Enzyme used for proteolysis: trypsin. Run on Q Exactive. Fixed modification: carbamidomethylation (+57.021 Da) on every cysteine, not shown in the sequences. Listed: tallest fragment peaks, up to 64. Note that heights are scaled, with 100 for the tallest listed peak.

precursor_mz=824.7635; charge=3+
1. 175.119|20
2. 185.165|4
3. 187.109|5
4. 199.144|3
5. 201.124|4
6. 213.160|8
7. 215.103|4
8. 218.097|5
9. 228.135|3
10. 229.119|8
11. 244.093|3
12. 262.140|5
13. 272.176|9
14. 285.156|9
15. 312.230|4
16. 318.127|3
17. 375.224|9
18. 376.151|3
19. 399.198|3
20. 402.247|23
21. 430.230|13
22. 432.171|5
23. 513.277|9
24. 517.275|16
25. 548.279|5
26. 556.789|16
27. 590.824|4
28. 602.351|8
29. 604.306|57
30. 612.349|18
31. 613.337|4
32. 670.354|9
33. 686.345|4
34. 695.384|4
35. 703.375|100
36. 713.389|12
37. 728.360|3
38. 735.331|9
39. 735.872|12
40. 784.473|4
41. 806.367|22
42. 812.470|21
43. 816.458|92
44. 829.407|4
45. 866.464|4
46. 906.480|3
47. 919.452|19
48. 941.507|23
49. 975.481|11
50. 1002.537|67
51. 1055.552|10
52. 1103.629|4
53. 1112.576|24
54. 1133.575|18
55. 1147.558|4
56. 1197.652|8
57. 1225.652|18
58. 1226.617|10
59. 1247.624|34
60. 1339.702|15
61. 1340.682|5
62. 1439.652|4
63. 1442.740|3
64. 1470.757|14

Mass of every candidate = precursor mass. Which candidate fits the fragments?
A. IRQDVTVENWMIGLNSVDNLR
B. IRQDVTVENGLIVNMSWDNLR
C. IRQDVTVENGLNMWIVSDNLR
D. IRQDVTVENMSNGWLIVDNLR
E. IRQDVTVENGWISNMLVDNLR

C, i.e. IRQDVTVENGLNMWIVSDNLR.

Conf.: confident, 99%
Fragment ions:
* 175.119 = y1
* 185.165 = int IV-CO
* 187.109 = int VS
* 201.124 = int VT
* 213.160 = int IV
* 215.103 = int DV
* 228.135 = int LN
* 229.119 = int VE
* 244.093 = int QD
* 285.156 = int NGL
* 318.127 = int MW
* 399.198 = int NGLN
* 402.247 = y3
* 432.171 = int NMW
* 513.277 = b4
* 517.275 = y4
* 548.279 = b10-NH3++
* 556.789 = b10++
* 604.306 = y5
* 612.349 = b5
* 613.337 = b11++
* 670.354 = b12++
* 686.345 = y6-NH3
* 695.384 = b6-H2O
* 703.375 = y6
* 713.389 = b6
* 735.872 = b13++
* 784.473 = a7
* 812.470 = b7
* 816.458 = y7
* 941.507 = b8
* 1002.537 = y8
* 1055.552 = b9
* 1112.576 = b10
* 1133.575 = y9
* 1225.652 = b11
* 1247.624 = y10
* 1339.702 = b12
* 1442.740 = a13
* 1470.757 = b13
Probable co-eluting peptide: HEPIEEAIIDVDDEYTGAVIDK, 3+, precursor 824.39. Ions: y2 262.140, y3 375.224, y6 602.351, b6 735.331, b7 806.367, y8 866.464, b8 919.452, b10 1147.558, y13 1439.652